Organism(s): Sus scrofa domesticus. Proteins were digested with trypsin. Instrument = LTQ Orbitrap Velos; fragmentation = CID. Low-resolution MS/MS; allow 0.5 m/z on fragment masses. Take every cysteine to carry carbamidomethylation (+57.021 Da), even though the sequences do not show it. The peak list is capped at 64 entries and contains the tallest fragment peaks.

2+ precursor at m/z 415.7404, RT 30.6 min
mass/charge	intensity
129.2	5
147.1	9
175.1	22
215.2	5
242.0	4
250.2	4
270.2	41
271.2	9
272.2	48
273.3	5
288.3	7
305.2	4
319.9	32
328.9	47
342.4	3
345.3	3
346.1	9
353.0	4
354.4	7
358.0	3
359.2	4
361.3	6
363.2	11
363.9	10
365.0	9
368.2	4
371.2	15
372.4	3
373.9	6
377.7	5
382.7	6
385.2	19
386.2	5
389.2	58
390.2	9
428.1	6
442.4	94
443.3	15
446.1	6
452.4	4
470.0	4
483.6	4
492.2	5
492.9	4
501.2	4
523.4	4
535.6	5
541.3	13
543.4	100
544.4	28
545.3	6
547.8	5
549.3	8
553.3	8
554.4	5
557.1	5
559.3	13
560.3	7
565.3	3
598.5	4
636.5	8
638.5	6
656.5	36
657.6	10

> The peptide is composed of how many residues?
Length: 8 residues.

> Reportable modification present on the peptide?
No, none.

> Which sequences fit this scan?
SSLTGIPR (99%)

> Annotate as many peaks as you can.
543.4 → y5
442.4 → y4
389.2 → b4
272.2 → y2
328.9 → y6 2+
270.2 → b3-H2O
656.5 → y6
544.4 → y5 isotope
175.1 → b2 or y1
385.2 → y3
371.2 → b4-H2O
443.3 → y4 isotope
559.3 → b6
541.3 → b6-H2O
657.6 → y6 isotope
390.2 → b4 isotope
147.1 → a2
288.3 → b3
446.1 → b5
386.2 → y3 isotope
368.2 → y3-NH3

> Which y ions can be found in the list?
y2, y3, y4, y5 and y6.

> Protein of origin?
Solute carrier family 26 member 8 (SLC26A8, F1RYX6), residues 1085 to 1092 (shared; other genes: 8).